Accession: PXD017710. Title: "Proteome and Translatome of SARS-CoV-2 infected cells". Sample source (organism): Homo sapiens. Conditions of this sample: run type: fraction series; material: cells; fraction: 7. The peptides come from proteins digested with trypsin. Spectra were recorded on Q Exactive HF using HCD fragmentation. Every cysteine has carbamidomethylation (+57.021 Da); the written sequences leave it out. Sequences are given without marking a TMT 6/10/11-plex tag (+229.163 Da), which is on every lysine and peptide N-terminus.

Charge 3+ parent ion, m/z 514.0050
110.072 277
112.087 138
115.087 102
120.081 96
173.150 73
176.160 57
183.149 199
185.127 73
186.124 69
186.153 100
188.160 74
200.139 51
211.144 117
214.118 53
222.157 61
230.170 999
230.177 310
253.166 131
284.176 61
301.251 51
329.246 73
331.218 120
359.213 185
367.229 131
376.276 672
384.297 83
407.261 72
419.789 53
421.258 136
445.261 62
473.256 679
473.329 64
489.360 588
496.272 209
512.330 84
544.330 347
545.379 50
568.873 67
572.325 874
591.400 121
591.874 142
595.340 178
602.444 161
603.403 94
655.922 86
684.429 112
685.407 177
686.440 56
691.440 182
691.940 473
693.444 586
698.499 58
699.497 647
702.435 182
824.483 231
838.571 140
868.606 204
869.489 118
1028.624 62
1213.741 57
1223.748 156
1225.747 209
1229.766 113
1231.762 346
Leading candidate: ENVIRPILK
Reliability: very high
Other possibilities: none in contention
Mass error: +1.2 ppm; Intensity explained: 54%; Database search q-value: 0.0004; Protein match: Mitochondrial disaggregase (CLPB, Q9H078); Measured neutral mass: 1538.993 Da; Residues whose order the peaks leave open: none
Assignments: 376.28 [y1+], 489.36 [y2+], 602.44 [y3+], 699.50 [y4+], 591.40 [y8++], 359.21 [b1+], 473.26 [b2+], 572.33 [b3+], 685.41 [b4+], 421.26 [b5++], 838.57 [y5-NH3+], 419.79 [y5-NH3++], 824.48 [b5-NH3+], 331.22 [a1+], 445.26 [a2+], 544.33 [a3+], 183.15 [int(PI-CO)], 186.12 [int(NV-CO)], 211.14 [int(PI)], 214.12 [int(NV)], 112.09 [Imm-R-NH3], 230.17 [whole tag]